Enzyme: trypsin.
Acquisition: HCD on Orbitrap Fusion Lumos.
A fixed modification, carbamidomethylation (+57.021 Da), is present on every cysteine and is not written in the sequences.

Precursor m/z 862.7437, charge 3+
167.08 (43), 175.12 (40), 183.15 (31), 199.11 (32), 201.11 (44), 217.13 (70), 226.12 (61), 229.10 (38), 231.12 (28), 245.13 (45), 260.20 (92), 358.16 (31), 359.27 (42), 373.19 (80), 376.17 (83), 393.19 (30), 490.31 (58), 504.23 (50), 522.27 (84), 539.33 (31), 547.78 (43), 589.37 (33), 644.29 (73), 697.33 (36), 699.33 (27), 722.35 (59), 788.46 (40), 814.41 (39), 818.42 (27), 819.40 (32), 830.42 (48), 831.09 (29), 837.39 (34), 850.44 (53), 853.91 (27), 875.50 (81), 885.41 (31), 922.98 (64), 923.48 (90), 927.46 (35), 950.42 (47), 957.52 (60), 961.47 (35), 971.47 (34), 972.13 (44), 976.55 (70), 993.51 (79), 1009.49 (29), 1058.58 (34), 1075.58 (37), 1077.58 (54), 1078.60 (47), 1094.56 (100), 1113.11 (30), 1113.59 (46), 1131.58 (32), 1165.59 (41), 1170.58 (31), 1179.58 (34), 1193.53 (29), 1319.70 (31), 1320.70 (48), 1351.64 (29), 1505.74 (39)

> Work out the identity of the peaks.
y2 260.20
y3 359.27
y4 490.31
y5 589.37
y7 788.46
y8 875.50
y9 976.55
y10 1077.58
y14 1319.70
y20++ 922.98
b2 229.10
b3 376.17
b4 504.23
b3-H2O 358.16
b6-H3PO4 644.29
a2 201.11
int. PFQ 373.19
y20++ isotope 923.48
y14 isotope 1320.70

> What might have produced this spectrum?
MPFQAS[+79.9663]PGGKGEGGGATTSAQVMVIK [secure]

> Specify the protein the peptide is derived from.
Methyl-CpG-binding protein 2 (Mecp2, Q9Z2D6), residues 224 to 249.

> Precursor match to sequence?
+2.8 ppm, based on a calculated m/z of 862.7412.

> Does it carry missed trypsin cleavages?
Number missed: 1, directly after K10.

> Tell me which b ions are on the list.
b2, b3 and b4.